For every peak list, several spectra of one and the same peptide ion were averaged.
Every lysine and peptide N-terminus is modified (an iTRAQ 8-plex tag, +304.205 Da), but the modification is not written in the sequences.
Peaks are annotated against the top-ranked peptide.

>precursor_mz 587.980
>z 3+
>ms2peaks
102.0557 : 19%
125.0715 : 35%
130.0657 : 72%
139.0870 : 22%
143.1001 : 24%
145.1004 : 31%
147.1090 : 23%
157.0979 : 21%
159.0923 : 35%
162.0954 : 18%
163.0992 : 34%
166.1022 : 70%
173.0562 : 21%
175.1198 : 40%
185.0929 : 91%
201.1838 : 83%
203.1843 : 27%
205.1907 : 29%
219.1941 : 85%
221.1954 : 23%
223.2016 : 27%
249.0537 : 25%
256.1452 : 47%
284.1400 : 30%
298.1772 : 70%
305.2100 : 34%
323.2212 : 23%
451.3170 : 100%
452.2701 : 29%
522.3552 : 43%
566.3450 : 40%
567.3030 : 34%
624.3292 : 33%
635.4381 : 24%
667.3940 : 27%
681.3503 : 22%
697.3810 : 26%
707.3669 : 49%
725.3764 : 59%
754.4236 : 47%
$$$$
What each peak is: 451.3170 [y1+] | 566.3450 [y2+] | 667.3940 [y3+] | 754.4236 [y4+] | 567.3030 [b2+] | 624.3292 [b3+] | 725.3764 [b4+] | 707.3669 [b4-H2O+] | 697.3810 [a4+] | 159.0923 [immonium W] | 305.2100 [cleaved tag]
Top candidate: FDGTPWSTDK
Posterior probability: 99%
Elemental formula: C66[13C]14H120N18[15N]2O24
Bond coverage: 7 of 9
Organism: Escherichia coli
Residues whose order the peaks leave open: F1-D2, P5-W6

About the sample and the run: The sample material stems from Escherichia coli. Fragmentation | HCD.